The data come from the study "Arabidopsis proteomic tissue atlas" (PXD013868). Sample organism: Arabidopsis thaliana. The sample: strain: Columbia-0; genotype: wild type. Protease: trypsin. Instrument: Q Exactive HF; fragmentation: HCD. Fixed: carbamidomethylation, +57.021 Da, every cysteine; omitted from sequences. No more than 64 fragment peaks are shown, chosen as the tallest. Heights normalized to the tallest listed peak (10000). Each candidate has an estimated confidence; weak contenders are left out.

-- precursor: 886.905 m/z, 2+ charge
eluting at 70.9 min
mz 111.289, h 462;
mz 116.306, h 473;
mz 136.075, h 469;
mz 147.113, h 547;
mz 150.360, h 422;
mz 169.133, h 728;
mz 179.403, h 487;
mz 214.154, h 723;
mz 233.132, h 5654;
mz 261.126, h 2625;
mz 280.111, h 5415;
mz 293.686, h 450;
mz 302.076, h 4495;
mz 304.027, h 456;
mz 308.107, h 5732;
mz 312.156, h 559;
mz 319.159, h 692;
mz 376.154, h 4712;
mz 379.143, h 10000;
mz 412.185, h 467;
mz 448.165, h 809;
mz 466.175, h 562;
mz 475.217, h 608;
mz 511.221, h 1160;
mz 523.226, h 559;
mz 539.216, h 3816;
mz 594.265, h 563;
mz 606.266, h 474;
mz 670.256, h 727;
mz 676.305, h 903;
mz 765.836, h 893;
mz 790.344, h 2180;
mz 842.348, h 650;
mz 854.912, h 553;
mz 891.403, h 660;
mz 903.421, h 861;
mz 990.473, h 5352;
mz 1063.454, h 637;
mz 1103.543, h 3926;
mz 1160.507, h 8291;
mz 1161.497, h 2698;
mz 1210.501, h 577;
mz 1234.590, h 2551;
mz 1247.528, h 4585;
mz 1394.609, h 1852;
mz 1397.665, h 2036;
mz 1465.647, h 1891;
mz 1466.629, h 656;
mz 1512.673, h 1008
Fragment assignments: {"a2": 233.13, "y8": 990.47, "b3": 376.15, "y9": 1103.54, "b4": 539.22, "b2": 261.13, "y10": 1234.59, "y6": 790.34, "y11": 1397.67, "a4": 511.22, "y12": 1512.67, "y5": 676.31, "y7": 903.42, "b5": 670.26, "b4-CH4SO": 475.22, "b3-CH4SO": 312.16, "y1": 147.11, "immonium Y": 136.08}
Sequence: M[+15.9949]IDYMISINDNHYK, probability 0.99
Explained intensity: 41% | Bond coverage: 9 of 13 | Order taken from the database: M1-I2, D10-Y13